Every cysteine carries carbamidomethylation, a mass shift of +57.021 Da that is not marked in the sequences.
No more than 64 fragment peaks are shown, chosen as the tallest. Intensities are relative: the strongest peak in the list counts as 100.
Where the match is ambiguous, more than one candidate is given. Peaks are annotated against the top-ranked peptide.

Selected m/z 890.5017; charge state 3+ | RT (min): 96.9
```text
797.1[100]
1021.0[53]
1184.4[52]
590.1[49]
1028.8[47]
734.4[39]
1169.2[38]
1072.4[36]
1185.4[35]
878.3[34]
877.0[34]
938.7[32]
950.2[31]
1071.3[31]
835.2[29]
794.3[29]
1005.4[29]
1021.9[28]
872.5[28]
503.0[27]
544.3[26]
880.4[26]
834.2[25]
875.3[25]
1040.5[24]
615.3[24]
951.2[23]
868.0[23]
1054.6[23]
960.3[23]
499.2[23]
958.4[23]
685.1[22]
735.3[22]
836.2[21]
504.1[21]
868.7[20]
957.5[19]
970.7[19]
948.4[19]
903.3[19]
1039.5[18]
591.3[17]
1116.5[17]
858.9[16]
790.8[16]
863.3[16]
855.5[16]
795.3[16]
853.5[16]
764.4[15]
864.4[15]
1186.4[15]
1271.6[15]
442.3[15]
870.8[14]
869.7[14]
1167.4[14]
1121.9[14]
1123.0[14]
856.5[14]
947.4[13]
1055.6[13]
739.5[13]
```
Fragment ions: {"503.0": "y4", "794.3": "y6", "957.5": "y7", "1071.3": "y8", "1184.4": "y9", "938.7": "b18++", "1169.2": "b22++", "1167.4": "y9-NH3", "734.4": "b15-H2O++", "795.3": "y6 iso1", "1185.4": "y9 iso1"}
Top hit: [Gln->pyro-Glu]-QGIPGPKPLPFLGTVLNYYKGLWK
Chance of being right: 90%
Elemental formula: C132H197N29O30
Theoretical neutral mass: 2668.4781 Da
Precursor error: +1.9 ppm
Matched intensity: 21%
Bond coverage: 6 of 23
Observed mass: 2668.483 Da
Residues whose order the peaks leave open: Q1-V15, Y19-K20, G21-L22, W23-K24

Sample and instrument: Proteolysis was carried out with trypsin. The data were collected using CID fragmentation. Expect fragment mass errors of up to 0.5 m/z.